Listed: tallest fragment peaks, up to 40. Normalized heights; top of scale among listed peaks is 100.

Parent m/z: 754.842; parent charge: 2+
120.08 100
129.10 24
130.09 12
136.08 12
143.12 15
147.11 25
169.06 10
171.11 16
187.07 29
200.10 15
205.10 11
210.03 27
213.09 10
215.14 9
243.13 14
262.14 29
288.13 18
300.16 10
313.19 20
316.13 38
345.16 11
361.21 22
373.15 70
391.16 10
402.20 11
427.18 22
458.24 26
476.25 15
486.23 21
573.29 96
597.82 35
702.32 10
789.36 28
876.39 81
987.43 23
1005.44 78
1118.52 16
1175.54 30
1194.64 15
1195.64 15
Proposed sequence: EGFGLESSEPDVDK (0.99)
Theoretical neutral mass: 1507.6678 Da; Explained intensity: 80%; Protein: Amidase domain-containing protein (PLOB_00015314, A0ABN8R9T0); Protein positions: 299-312; Taxon: Porites lobata; Observed mass: 1507.669 Da; Order taken from the database: E1-G2, P10-D11
Fragment ions: imm. F (120.08), y1-H2O (129.10), y1-NH3 (130.09), GL-CO internal (143.12), y1 (147.11), b2-H2O (169.06), GL internal (171.11), b2 (187.07), GF internal (205.10), PD internal (213.09), LE-CO internal (215.14), LE internal (243.13), y2 (262.14), GLE internal (300.16), b3-H2O (316.13), y3 (361.21), b4-H2O (373.15), b4 (391.16), PDVD internal (427.18), b5-H2O (486.23), y5 (573.29), y6 (702.32), y7 (789.36), y8 (876.39), y9-H2O (987.43), y9 (1005.44), y10 (1118.52), y11 (1175.54)

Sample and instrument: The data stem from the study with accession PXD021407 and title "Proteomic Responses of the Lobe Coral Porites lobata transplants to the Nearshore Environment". Sample origin: Porites lobata. Recorded for this sample: material: coral fragment; extract: host S9 post-mitochondrial protein fraction, tryptic digest. Proteins were cut into peptides with trypsin. Fragmentation: HCD; instrument: Q Exactive.